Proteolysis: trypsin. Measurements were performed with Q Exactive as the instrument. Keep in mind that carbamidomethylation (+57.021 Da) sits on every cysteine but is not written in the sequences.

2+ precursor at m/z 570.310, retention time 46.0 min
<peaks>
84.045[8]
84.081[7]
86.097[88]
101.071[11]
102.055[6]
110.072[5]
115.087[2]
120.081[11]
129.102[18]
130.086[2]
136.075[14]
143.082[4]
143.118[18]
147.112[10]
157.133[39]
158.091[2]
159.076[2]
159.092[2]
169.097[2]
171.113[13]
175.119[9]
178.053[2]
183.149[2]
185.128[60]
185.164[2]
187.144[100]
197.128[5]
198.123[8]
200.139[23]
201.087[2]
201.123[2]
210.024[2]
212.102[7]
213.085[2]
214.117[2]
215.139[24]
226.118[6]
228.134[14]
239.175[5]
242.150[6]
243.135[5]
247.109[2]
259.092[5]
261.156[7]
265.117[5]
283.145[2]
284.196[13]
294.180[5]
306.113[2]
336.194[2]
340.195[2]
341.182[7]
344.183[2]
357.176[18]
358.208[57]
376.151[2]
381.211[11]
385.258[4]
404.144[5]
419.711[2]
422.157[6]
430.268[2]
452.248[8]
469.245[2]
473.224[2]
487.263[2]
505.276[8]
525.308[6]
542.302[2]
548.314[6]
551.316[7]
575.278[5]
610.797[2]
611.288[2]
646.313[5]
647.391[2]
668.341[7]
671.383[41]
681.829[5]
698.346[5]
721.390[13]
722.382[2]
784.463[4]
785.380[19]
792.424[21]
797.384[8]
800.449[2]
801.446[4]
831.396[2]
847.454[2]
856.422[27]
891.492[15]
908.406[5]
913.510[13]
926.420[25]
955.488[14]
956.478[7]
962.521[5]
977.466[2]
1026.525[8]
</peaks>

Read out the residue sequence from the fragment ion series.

Precursor record: m/z 570.310 | charge 2+ | neutral mass 1138.605 Da.

y ladder, read from the C-terminal end, beginning with water plus a proton (19.018):
y1 147.112: +128.094 = K
y2 294.180: +147.068 = F
y3 381.211: +87.031 = S
y4 452.248: +71.037 = A
y5 551.316: +99.068 = V
y6 698.346: +147.030 = M(+15.99)
y7 785.380: +87.034 = S
y8 856.422: +71.042 = A
y9 955.488: +99.066 = V
y10 1026.525: +71.037 = A
The whole peptide (MH+) lies 113.09 above the last y ion, matching L/I

The b series goes from the N-terminus, and its starting value is a proton (1.007):
b2 185.128: +184.121 = maybe A + L/I; order not shown
b3 284.196: +99.068 = V

The peptide assignment is LAVASM[Oxidation]VASFK, for which the calculated mass is 1138.606 Da. Note that the steps do not separate L from I.

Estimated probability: 0.99
Identified fragments: y1 (147.112) | y2 (294.180) | y3 (381.211) | y4 (452.248) | y5 (551.316) | y6 (698.346) | y7 (785.380) | y8 (856.422) | y9 (955.488) | y10 (1026.525) | b2 (185.128) | b3 (284.196) | y1-H2O (129.102) | y1-NH3 (130.086) | y7-CH4SO (721.390) | y8-CH4SO (792.424) | y8-H2O²⁺ (419.711) | y9-CH4SO (891.492) | y9-H2O²⁺ (469.245) | y10-CH4SO (962.521) | a2 (157.133) | internal-AVA (242.150) | imm(K-NH3) (84.081) | imm(L/I) (86.097) | imm(F) (120.081)
Further peaks fit a co-eluting peptide: TLEEYFPNK, charge 2, m/z 570.78; its peaks: b2 (215.139) | y2 (261.156) | b3 (344.183) | y3 (358.208) | b4 (473.224) | y4 (505.276) | y5 (668.341) | y6 (797.384) | y7 (926.420)